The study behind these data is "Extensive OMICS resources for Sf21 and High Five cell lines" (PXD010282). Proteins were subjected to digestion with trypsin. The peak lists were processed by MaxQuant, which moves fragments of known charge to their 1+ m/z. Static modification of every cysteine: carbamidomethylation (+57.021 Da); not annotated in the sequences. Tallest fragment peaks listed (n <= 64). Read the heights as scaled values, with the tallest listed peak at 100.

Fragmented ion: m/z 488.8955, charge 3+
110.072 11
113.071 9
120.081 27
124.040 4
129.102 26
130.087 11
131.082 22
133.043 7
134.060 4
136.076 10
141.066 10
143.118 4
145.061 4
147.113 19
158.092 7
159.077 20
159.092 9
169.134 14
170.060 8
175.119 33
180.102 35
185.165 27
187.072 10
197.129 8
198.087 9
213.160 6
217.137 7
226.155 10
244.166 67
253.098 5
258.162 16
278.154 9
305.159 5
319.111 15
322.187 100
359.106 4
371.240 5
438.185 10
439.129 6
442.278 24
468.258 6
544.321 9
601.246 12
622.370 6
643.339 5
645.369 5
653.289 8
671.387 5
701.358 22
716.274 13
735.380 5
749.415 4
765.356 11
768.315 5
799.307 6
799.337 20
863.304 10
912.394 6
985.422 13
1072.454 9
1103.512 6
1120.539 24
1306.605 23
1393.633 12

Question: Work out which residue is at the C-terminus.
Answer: R, arginine.

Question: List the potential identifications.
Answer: ASGEPVRN[+0.9840]ESDFR
Match probability: 0.98

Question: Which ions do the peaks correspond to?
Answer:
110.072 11 n/a
113.071 9 n/a
120.081 27 imm(F)
124.040 4 n/a
129.102 26 n/a
130.087 11 n/a
131.082 22 a2+
133.043 7 n/a
134.060 4 n/a
136.076 10 n/a
141.066 10 b2-H2O+
143.118 4 n/a
145.061 4 n/a
147.113 19 n/a
158.092 7 y1-NH3+
159.077 20 b2+
159.092 9 n/a
169.134 14 n/a
170.060 8 n/a
175.119 33 y1+
180.102 35 n/a
185.165 27 n/a
187.072 10 n/a
197.129 8 n/a
198.087 9 b3-H2O+
213.160 6 n/a
217.137 7 n/a
226.155 10 n/a
244.166 67 n/a
253.098 5 n/a
258.162 16 n/a
278.154 9 n/a
305.159 5 y2-NH3+
319.111 15 n/a
322.187 100 y2+
359.106 4 n/a
371.240 5 n/a
438.185 10 n/a
439.129 6 n/a
442.278 24 n/a
468.258 6 int(PVRN[+0.9840])
544.321 9 n/a
601.246 12 n/a
622.370 6 n/a
643.339 5 n/a
645.369 5 n/a
653.289 8 y5+
671.387 5 n/a
701.358 22 n/a
716.274 13 n/a
735.380 5 n/a
749.415 4 n/a
765.356 11 n/a
768.315 5 y6+
799.307 6 n/a
799.337 20 n/a
863.304 10 n/a
912.394 6 n/a
985.422 13 n/a
1072.454 9 n/a
1103.512 6 y9-NH3+
1120.539 24 y9+
1306.605 23 y11+
1393.633 12 y12+

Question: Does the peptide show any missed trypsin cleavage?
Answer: The sequence shows 1: after R7.

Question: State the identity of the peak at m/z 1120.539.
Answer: The signal at m/z 1120.539 corresponds to y9+, namely the last 9 residues (PVRNESDFR), charge 1+.